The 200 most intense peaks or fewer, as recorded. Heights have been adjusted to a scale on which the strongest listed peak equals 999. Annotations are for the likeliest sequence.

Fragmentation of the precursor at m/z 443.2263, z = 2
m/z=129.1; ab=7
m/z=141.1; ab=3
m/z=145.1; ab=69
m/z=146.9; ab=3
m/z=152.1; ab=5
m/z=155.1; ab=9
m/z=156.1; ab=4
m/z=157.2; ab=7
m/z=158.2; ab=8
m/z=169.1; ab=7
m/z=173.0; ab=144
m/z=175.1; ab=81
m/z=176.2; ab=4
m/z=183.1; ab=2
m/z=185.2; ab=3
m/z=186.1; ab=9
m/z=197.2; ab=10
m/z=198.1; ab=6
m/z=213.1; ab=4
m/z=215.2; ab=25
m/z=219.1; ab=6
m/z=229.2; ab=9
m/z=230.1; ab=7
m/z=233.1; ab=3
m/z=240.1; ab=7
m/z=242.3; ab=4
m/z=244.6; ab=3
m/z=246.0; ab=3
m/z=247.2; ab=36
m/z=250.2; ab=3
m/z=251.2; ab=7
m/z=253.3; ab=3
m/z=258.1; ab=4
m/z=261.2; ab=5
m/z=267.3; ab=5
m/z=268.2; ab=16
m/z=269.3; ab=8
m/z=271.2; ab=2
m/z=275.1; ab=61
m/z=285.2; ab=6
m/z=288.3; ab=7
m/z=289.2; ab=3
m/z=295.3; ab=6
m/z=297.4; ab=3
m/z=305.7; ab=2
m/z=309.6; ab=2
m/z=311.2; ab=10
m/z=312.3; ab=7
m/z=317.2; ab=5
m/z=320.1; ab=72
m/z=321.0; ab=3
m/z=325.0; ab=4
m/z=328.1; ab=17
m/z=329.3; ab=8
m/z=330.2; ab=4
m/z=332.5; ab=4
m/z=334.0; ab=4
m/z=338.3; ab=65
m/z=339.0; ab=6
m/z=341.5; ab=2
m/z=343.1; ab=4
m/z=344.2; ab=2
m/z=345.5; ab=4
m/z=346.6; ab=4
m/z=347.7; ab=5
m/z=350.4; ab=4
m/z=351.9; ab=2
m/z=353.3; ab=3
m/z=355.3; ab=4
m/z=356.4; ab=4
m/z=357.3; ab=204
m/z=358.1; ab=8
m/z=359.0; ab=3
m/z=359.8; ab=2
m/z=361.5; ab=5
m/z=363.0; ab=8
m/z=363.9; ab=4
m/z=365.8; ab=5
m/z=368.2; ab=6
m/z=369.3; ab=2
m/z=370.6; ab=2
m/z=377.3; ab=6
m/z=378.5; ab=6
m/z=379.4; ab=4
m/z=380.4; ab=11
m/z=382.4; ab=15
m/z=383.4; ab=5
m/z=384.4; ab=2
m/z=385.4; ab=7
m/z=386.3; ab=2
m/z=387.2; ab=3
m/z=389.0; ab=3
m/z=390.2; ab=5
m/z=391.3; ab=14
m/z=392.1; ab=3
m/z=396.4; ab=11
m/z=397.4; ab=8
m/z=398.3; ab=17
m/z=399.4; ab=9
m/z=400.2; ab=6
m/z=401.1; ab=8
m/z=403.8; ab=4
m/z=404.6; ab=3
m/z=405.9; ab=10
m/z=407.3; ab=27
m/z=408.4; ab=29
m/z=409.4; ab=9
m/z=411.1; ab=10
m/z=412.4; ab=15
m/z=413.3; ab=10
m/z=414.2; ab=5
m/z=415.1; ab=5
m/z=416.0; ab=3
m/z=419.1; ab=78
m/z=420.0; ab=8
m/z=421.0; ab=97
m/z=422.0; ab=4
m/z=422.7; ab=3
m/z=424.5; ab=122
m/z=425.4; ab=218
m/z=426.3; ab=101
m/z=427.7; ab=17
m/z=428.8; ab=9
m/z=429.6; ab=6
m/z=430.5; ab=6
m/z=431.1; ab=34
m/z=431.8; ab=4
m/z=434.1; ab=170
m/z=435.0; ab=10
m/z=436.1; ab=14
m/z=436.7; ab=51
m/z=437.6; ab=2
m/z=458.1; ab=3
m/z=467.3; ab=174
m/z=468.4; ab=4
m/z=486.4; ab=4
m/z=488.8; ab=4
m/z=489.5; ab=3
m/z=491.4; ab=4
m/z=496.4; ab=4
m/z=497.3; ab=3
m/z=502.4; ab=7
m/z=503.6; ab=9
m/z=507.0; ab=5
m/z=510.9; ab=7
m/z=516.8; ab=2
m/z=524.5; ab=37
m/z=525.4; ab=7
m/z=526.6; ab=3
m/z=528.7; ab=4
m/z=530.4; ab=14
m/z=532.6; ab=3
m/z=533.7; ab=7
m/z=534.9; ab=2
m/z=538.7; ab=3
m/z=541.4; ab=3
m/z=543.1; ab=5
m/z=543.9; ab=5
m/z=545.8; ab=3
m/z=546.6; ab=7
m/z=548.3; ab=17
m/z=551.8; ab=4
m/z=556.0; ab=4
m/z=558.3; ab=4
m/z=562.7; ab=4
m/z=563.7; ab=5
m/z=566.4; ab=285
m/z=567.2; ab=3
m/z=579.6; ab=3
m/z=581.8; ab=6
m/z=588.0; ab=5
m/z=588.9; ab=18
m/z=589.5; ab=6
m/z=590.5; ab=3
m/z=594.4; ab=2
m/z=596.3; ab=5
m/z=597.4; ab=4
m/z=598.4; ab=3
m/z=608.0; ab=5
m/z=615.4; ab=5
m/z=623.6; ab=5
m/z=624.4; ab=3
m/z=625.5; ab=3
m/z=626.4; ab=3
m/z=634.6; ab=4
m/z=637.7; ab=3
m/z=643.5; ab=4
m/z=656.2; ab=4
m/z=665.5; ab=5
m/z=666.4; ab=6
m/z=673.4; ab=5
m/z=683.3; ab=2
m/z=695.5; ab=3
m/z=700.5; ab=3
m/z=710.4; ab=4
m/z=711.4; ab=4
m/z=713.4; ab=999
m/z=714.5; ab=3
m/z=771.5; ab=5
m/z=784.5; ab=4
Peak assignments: a2 (145.1), b2 (173.0), y1 (175.1), b3 (320.1), y2 (338.3), y5^2+ (357.3), b4 (419.1), b4 isotope (420.0), precursor-H2O^2+ (434.1), y3 (467.3), y3 isotope (468.4), y4 (566.4), y5 (713.4), y5 isotope (714.5)
Shortlist:
#1 TAFVEYR: 99%
Chemical formula: C41H60N10O12; Calculated monoisotopic mass: 884.4392 Da; Precursor mass error: -1.3 ppm; Cleavages seen: 5 of 6; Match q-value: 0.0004; Precursor neutral mass: 884.438 Da

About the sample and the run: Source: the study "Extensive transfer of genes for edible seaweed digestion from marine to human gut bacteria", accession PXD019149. Taxon: Bacteroides thetaiotaomicron. Recorded for this sample: strain: 3731. Proteolysis was carried out with trypsin. How were the spectra acquired? On LTQ Orbitrap Classic, using CID. Fragment m/z values are accurate only to about 0.5.